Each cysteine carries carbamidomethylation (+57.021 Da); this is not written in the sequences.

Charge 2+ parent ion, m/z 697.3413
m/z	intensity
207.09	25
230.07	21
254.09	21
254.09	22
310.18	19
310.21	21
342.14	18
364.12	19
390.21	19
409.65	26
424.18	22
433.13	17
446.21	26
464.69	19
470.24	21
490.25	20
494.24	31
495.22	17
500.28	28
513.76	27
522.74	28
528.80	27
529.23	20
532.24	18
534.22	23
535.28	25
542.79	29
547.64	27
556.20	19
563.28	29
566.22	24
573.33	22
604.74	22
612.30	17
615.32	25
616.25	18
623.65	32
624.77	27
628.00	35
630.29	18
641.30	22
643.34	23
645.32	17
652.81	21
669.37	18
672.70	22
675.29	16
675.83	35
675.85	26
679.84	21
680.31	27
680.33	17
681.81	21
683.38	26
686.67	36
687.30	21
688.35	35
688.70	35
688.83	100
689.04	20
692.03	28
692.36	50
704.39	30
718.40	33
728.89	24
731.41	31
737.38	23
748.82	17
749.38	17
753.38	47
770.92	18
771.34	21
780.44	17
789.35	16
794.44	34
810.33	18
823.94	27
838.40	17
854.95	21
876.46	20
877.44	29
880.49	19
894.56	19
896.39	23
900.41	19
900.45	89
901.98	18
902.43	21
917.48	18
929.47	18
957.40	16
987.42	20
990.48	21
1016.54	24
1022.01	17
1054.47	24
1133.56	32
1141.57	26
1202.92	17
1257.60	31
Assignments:
| m/z | ion |
|---|---|
| 310.18 | y2 |
| 753.38 | y6 |
| 900.45 | y7 |
| 1141.57 | y9 |
| 494.24 | b4 |
| 641.30 | b5 |
| 364.12 | b3-NH3 |
| 688.83 | precursor-NH3++ |
Peptide candidates:
  HDQIFSLENYK: 0.90
Mods: none; Elemental formula: C63H92N16O20; Theoretical neutral mass: 1392.6674 Da; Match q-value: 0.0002; Source protein: Phosphoglucomutase/phosphomannomutase (NEF87_004644, A0ABY6I0Y3); Protein positions: 391-401; Stretches of unproven order: H1-D2, Q3-I4, S6-N9, Y10-K11

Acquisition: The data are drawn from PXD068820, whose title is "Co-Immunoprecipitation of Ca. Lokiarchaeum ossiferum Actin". Sample organism: Candidatus Lokiarchaeum ossiferum. Protein cleavage by trypsin. Spectra from timsTOF HT.